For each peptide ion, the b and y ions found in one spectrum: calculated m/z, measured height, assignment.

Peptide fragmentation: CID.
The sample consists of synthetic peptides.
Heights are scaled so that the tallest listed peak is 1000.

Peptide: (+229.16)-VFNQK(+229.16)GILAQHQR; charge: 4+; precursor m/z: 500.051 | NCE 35
175.12,30 = y1
220.62,30 = y3^2
284.65,20 = y4^2
289.17,10 = y7^3
303.18,80 = y2
320.17,70 = y5^2
329.24,60 = b1
376.71,200 = y6^2
433.25,40 = y7^2
440.24,210 = y3
461.76,80 = y8^2
469.95,30 = y10^3
476.31,140 = b2
538.34,200 = b5^2
556.99,30 = y12^3
565.68,120 = b11^3
566.85,1000 = b6^2
568.30,340 = y4
590.35,80 = b3
608.36,80 = b12^3
623.39,710 = b7^2
639.33,260 = y5
640.39,130 = y9^2
679.93,280 = b8^2
715.45,100 = b9^2
718.41,10 = b4
752.42,240 = y6
779.48,100 = b10^2
865.50,10 = y7
922.52,30 = y8

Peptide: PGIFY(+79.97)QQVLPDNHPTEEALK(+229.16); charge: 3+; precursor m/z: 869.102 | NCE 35
376.28,410 = y1
415.23,26 = b4
489.36,103 = y2
508.79,51 = y7^2
560.40,231 = y3
577.32,51 = y8^2
634.35,231 = y9^2
658.26,103 = b5
689.44,77 = y4
691.86,77 = y10^2
740.39,1000 = y11^2
786.32,154 = b6
795.36,256 = b13^2
796.93,385 = y12^2
818.48,180 = y5
846.46,128 = y13^2
894.41,103 = b15^2
910.49,51 = y14^2
914.38,128 = b7
919.53,51 = y6
958.93,103 = b16^2
974.52,77 = y15^2
1013.45,256 = b8
1016.58,333 = y7
1023.45,51 = b17^2
1058.97,51 = b18^2
1096.04,77 = y16^2
1115.51,103 = b19^2
1126.53,359 = b9
1153.64,26 = y8
1169.57,205 = y17^2
1223.59,26 = b10
1226.11,103 = y18^2
1338.61,51 = b11

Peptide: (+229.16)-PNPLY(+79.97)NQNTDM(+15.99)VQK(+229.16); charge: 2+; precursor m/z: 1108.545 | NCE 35
376.28,630 = y1
441.27,480 = b2
504.33,220 = y2
538.32,70 = b3
603.40,90 = y3
651.40,250 = b4
750.44,710 = y4
839.89,50 = y11^2
865.47,180 = y5
888.42,100 = y12^2
894.43,270 = b5
945.44,70 = y13^2
966.51,150 = y6
1008.48,290 = b6
1080.56,200 = y7
1136.53,140 = b7
1208.61,90 = y8
1250.58,190 = b8
1322.66,220 = y9
1351.62,20 = b9
1466.65,1000 = b10
1565.69,140 = y10
1613.69,70 = b11
1678.77,40 = y11
1712.76,240 = b12
1775.82,290 = y12
1840.81,150 = b13
1889.87,30 = y13

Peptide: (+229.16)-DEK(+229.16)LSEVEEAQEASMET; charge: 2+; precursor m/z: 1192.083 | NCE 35
345.20,30 = b1
474.24,20 = b2
694.89,110 = b8^2
759.41,180 = b9^2
795.32,210 = y7
831.50,50 = b3
858.96,410 = b11^2
866.36,10 = y8
923.48,550 = b12^2
944.58,80 = b4
959.00,440 = b13^2
995.40,10 = y9
1002.51,470 = b14^2
1031.61,40 = b5
1068.03,130 = b15^2
1124.44,30 = y10
1132.55,1000 = b16^2
1160.66,170 = b6
1259.72,140 = b7
1388.77,130 = b8
1517.81,160 = b9
1588.85,120 = b10
1716.91,70 = b11
1845.95,30 = b12
1916.99,10 = b13

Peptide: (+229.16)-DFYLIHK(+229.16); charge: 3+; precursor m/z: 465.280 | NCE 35
257.17,940 = y2^2
313.71,210 = y3^2
345.20,60 = b1
370.26,40 = y4^2
376.28,710 = y1
492.27,70 = b2
509.78,200 = b6^2
513.33,1000 = y2
525.32,80 = y6^2
626.42,140 = y3
655.33,350 = b3
768.41,660 = b4
881.50,450 = b5

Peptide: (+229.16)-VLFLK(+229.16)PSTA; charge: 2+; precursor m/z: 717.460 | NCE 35
329.24,360 = b1
375.19,60 = y4
442.32,330 = b2
530.37,1000 = b5^2
578.90,10 = b6^2
589.39,340 = b3
622.41,230 = b7^2
672.94,250 = b8^2
702.48,200 = b4
732.45,370 = y5
845.53,250 = y6
992.60,330 = y7
1059.73,180 = b5
1105.68,440 = y8

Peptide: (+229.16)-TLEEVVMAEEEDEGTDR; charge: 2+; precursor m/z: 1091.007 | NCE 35
331.22,200 = b1
444.30,125 = b2
448.22,250 = y4
573.34,325 = b3
577.26,775 = y5
641.25,50 = y11^2
692.28,200 = y6
702.39,800 = b4
801.46,750 = b5
804.84,1000 = y14^2
821.33,175 = y7
900.52,950 = b6
925.90,200 = y16^2
950.37,275 = y8
1031.56,525 = b7
1079.41,75 = y9
1102.60,275 = b8
1150.45,475 = y10
1231.64,325 = b9
1281.49,725 = y11
1360.69,200 = b10
1380.56,550 = y12
1479.63,400 = y13
1489.73,200 = b11
1604.76,725 = b12
1608.67,525 = y14
1733.80,150 = b13
1737.71,125 = y15
1850.80,450 = y16
1891.87,50 = b15

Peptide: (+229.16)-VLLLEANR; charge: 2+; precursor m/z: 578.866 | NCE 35
175.12,90 = y1
289.16,20 = y2
301.67,180 = y5^2
329.24,380 = b1
360.20,780 = y3
414.75,30 = y7^2
442.32,350 = b2
489.24,100 = y4
555.41,490 = b3
602.33,240 = y5
668.49,390 = b4
715.41,310 = y6
797.53,1000 = b5
828.49,720 = y7
868.57,230 = b6
982.61,210 = b7